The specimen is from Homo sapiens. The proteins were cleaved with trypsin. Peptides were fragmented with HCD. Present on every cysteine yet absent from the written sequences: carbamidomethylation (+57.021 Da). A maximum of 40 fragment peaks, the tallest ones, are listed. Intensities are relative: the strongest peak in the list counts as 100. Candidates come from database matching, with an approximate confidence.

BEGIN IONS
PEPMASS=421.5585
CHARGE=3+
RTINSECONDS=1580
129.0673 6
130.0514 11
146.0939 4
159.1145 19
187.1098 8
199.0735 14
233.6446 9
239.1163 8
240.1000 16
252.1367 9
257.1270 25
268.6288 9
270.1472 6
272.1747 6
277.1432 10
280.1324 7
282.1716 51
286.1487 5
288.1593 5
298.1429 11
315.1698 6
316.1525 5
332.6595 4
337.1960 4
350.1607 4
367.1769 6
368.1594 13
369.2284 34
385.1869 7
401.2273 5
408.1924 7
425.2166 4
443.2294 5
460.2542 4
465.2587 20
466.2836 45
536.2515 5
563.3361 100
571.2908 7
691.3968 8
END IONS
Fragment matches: 130.0514: b(1); 159.1145: internal-SV-CO; 187.1098: internal-SV; 199.0735: b(2)-H2O; 233.6446: y(4)^2; 257.1270: internal-QQ; 272.1747: y(2); 282.1716: y(5)^2; 288.1593: a(3); 298.1429: b(3)-H2O; 315.1698: internal-SVQ; 316.1525: b(3); 369.2284: y(3); 385.1869: internal-QQQ; 443.2294: internal-SVQQ; 466.2836: y(4); 563.3361: y(5); 691.3968: y(6)
First choice: [+42.0106]-SSVQQQPPPPR
Probability correct: 0.99
Next best: none found
Mods: acetylation on the N-terminus
Share of listed intensity explained: 70%
Source protein: Actin nucleation-promoting factor WASL (WASL, O00401)
Protein positions: 2-12
Precursor neutral mass: 1261.654 Da
Order not fixed by the main ion series: S2-V3, P10-R11